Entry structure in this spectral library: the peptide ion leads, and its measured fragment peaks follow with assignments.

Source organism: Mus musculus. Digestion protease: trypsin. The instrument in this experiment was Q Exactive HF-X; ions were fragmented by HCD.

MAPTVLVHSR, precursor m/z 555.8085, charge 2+
84.045 23
84.081 54
86.097 86 imm. L/I
110.072 99 imm. H
129.102 85
171.113 53 internal-PT-CO
175.091 48 a2
175.119 67 y1
199.108 50 internal-PT
203.085 21 b2
209.105 14
225.099 21 internal-HS
244.166 15
280.166 26 internal-PTV-H2O
298.176 17 internal-PTV
329.188 23
355.720 10 y6++
359.242 9
383.202 10
399.210 28 y3
411.193 15
418.759 28
454.770 100 y8++
462.275 20
498.279 39 y4
505.790 21
566.232 19
586.367 41
611.364 53 y5
657.368 43
679.316 7
699.454 40
710.432 41 y6
755.393 8
808.359 9
811.479 34 y7
821.469 9
855.470 12
908.534 34 y8
923.539 6
Probability: 99%

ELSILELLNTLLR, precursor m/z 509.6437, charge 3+
133.086 18
173.129 28 internal-LS-CO
175.119 26 y1
177.112 7
197.129 20
199.181 13 internal-IL-CO
201.124 16 internal-LS
215.139 48 a2
225.124 8 b2-H2O
227.176 10 internal-IL
243.134 41 b2
288.203 20 y2
312.155 16 b3-H2O
314.207 8 internal-LSI
338.707 8
356.218 17 internal-ILE
379.234 9
397.244 11
401.287 19 y3
407.228 10
425.239 31 b4-H2O
443.251 11 b4
466.303 9
502.335 34 y4
504.652 16
598.367 16 y5-H2O
599.354 24 y5-NH3
616.378 100 y5
667.366 13 b6-H2O
685.376 8 b6
711.453 7 y6-H2O
712.439 10 y6-NH3
729.462 29 y6
824.536 6 y7-H2O
825.523 8 y7-NH3
842.546 13 y7
953.572 4 y8-H2O
954.566 4 y8-NH3
971.582 7 y8
1084.667 4 y9
Probability: 99%

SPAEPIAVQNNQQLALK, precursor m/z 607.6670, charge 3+
129.102 100 y1-H2O
136.076 58
147.113 44 y1
173.129 44
175.119 30
187.144 33
201.123 35
215.139 17
256.129 17 b3
260.197 21 y2
282.181 18 internal-PIA
298.140 18 internal-PAE
314.135 10
331.234 19 y3
385.167 32
444.317 15 y4
482.213 7
485.288 7
508.268 7
529.260 13
572.380 8 y5
595.310 20 b6
666.346 59 b7
692.373 38
716.362 21
756.892 13
765.414 17 b8
790.410 12
814.483 13 y7
821.440 8
842.456 9
874.473 14
911.496 15 y8-NH3
919.989 32
928.521 25 y8
1002.542 14
1039.554 14 y9-NH3
1041.052 13
1056.588 8 y9
1105.600 11
Probability: 99%

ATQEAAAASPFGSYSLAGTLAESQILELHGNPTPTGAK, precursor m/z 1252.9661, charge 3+
329.144 18 internal-QEA
430.191 26 b4
473.277 34 y5
483.216 19 b5-H2O
501.230 30 b5
554.255 27 b6-H2O
572.267 38 b6
586.332 25
625.291 31 b7-H2O
643.303 45 b7
671.373 30 y7
696.327 22 b8-H2O
714.343 33 b8
783.358 20 b9-H2O
801.374 24 b9
842.435 39 y9
966.497 18
979.497 45 y10
1067.585 17
1092.572 26 y11
1107.596 30
1203.620 19 y12-H2O
1221.618 25 y12
1334.705 22 y13
1356.684 22 y27++
1470.236 26 y29-NH3++
1478.745 100 y29++
1522.264 59 y30++
1558.276 60
1593.791 50
1621.842 26
1629.312 27
1664.871 22
1791.929 22 y17
1792.910 17 y36++
1862.961 27 y18
1863.931 22
2134.121 28 y21
2205.185 21 y22
2206.119 23
Probability: 99%